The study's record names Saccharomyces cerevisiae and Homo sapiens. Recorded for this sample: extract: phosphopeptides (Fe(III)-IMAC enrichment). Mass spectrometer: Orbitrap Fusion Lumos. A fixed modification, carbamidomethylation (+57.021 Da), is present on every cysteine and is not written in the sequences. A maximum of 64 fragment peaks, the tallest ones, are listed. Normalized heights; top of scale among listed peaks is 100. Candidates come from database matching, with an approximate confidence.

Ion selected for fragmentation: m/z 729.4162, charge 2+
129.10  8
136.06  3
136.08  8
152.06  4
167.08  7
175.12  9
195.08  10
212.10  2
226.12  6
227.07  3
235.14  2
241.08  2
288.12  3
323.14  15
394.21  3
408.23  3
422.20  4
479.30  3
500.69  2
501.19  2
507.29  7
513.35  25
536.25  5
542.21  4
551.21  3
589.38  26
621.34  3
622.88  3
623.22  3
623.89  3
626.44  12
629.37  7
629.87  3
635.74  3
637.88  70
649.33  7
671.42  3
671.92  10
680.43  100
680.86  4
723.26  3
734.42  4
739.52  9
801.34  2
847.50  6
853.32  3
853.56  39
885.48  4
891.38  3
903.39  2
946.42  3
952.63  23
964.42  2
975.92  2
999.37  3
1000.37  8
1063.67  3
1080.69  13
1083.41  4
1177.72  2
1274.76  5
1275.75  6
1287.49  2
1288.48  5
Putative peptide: LS(+79.97)PQVNLLPIKR 99%
Explained intensity: 52%
Interpreted peaks: 175.12 y(1); 513.35 y(4); 626.44 y(5); 739.52 y(6); 853.56 y(7); 952.63 y(8); 1080.69 y(9); 589.38 y(10)(2+); 1063.67 y(9)-NH3; 623.89 y(11)-H3PO4(2+); 408.23 b(4)-H3PO4; 507.29 b(5)-H3PO4; 621.34 b(6)-H3PO4; 734.42 b(7)-H3PO4; 847.50 b(8)-H3PO4; 680.43 parent-H3PO4(2+); 226.12 int PQ